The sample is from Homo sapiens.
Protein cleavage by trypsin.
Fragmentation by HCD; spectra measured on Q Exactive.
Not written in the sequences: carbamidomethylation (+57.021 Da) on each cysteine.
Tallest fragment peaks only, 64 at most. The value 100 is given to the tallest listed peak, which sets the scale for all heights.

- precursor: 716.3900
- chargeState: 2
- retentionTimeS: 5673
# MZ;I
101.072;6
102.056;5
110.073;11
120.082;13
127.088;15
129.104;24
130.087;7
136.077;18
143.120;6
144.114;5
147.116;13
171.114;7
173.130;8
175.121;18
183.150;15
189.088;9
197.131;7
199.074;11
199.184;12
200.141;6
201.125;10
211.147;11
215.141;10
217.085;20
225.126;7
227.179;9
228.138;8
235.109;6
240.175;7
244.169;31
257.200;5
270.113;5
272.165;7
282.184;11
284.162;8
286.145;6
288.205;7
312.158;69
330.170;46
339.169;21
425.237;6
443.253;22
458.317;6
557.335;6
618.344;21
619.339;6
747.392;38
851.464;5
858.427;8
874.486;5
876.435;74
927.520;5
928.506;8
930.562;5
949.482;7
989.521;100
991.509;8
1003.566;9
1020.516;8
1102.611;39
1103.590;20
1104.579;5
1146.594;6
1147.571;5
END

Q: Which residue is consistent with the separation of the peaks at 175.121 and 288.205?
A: Gap 113.084: leucine or isoleucine (L/I), residue mass 113.084.

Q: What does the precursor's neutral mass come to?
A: 1430.765 Da, calculated as (m/z − 1.00728) × 2.

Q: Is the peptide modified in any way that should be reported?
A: Negative.

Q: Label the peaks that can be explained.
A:
m/z 175.121: y1
m/z 288.205: y2
m/z 458.317: y4
m/z 618.344: y5
m/z 747.392: y6
m/z 876.435: y7
m/z 989.521: y8
m/z 1102.611: y9
m/z 217.085: b2
m/z 330.170: b3
m/z 443.253: b4
m/z 858.427: y7-H2O
m/z 199.074: b2-H2O
m/z 312.158: b3-H2O
m/z 189.088: a2
m/z 143.120: int(GL-CO)
m/z 171.114: int(GL)
m/z 197.131: int(TL-H2O)
m/z 199.184: int(LL-CO)
m/z 215.141: int(TL)
m/z 227.179: int(LL)
m/z 102.056: imm. E

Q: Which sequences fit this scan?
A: DTLLLEECGLLR
Assignment confidence: 99%
Alternatives: n/a

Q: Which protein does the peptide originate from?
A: Catechol O-methyltransferase (COMT, P21964), residues 200 to 211.

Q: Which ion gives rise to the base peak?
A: m/z 989.521: y8, the last 8 residues (LEECGLLR), charge 1+.

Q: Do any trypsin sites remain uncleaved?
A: The peptide contains none.